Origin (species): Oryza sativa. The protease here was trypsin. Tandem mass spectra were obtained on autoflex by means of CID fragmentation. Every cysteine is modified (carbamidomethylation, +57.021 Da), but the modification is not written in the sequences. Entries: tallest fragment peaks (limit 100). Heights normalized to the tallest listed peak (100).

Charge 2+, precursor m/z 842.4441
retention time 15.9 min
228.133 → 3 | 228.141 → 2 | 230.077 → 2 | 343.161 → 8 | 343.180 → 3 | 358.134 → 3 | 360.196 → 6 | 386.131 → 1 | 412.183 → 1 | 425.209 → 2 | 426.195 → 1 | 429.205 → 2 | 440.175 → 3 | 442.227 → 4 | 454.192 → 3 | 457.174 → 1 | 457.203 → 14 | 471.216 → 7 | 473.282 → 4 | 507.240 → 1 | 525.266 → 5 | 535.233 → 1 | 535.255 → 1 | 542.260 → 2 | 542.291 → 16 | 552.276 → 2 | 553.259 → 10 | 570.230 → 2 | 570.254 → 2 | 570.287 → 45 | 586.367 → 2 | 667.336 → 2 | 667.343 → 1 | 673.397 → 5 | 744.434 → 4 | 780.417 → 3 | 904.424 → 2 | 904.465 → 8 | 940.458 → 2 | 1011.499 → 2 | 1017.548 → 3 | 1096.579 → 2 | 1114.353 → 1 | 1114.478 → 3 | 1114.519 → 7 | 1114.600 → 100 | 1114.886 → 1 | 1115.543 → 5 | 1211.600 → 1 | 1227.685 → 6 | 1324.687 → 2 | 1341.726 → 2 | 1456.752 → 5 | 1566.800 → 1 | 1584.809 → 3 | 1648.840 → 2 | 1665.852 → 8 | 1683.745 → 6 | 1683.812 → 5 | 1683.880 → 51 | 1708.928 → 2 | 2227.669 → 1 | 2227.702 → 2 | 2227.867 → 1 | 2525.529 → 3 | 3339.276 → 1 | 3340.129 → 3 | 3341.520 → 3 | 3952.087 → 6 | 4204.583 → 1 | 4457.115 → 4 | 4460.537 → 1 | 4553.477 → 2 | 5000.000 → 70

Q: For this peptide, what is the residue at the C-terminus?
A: Arginine (R)

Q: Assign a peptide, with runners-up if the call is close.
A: VQDNIPICASIIGQR (0.99)

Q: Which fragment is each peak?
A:
228.13 → b(2)+
230.08 → internal DN
343.16 → b(3)+
358.13 → internal QDN
360.20 → y(3)+
429.21 → a(4)+
440.18 → b(4)-NH3+
457.20 → b(4)+
471.22 → internal QDNI
473.28 → y(4)+
542.29 → a(5)+
552.28 → b(5)-H2O+
553.26 → b(5)-NH3+
570.29 → b(5)+
586.37 → y(5)+
667.34 → b(6)+
673.40 → y(6)+
744.43 → y(7)+
780.42 → b(7)+
904.47 → y(8)+
940.46 → b(8)+
1017.55 → y(9)+
1114.60 → y(10)+
1211.60 → b(11)+
1227.69 → y(11)+
1324.69 → b(12)+
1341.73 → y(12)+
1456.75 → y(13)+
1566.80 → y(14)-H2O+
1584.81 → y(14)+
1683.88 → p+

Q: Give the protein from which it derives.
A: Os01g0178000 protein (P0509B06.2-1, A2ZPW5), residues 261 to 275; it is shared, with other genes numbering 1.

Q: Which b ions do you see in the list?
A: b2, b3, b4, b5, b6, b7, b8, b11 and b12.

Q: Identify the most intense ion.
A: The identity of the m/z 1114.600 peak is y(10)+: the last 10 residues (PICASIIGQR), charge 1+.